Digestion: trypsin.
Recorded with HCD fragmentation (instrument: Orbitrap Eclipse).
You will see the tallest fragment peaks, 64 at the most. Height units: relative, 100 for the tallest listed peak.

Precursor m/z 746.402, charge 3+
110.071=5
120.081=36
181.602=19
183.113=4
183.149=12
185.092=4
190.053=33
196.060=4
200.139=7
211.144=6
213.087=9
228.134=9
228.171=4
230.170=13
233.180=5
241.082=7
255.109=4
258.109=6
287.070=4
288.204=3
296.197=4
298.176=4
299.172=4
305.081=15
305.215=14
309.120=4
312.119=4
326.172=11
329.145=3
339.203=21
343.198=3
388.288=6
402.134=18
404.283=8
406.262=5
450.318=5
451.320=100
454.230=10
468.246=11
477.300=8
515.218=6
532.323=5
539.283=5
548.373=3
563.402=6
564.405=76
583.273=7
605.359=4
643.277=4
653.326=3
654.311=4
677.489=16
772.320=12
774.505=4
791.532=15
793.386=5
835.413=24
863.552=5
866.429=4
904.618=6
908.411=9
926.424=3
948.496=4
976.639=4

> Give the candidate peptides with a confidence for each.
[Acetyl]-M[Oxidation]DPLQEANGTFALNLLK[TMTpro] (99%)

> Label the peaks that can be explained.
120.08 -> immonium F, 183.15 -> internal-PL-CO, 185.09 -> internal-DP-CO, 190.05 -> b1, 200.14 -> internal-LN-CO, 211.14 -> internal-PL, 213.09 -> internal-DP, 228.13 -> internal-LN, 241.08 -> b2-CH4SO, 258.11 -> internal-QE, 287.07 -> b2-H2O, 299.17 -> internal-ALN, 305.08 -> b2, 305.22 -> whole tag, 326.17 -> internal-DPL, 329.15 -> internal-QEA, 339.20 -> internal-PLQ, 402.13 -> b3, 451.32 -> y1, 454.23 -> internal-DPLQ, 468.25 -> internal-PLQE, 515.22 -> b4, 539.28 -> internal-PLQEA, 564.41 -> y2, 643.28 -> b5, 653.33 -> internal-PLQEAN, 677.49 -> y3, 772.32 -> b6, 774.51 -> y4-NH3, 791.53 -> y4, 904.62 -> y5

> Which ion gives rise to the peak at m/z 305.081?
At m/z 305.081 the ion is b2, which denotes the first 2 residues (MD), charge 1+.

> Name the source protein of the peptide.
Serpin B6 (Serpinb6, Q60854), residues 1 to 17; it is shared, with other genes numbering 1.

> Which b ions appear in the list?
b1, b2, b3, b4, b5 and b6.

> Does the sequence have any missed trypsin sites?
None present.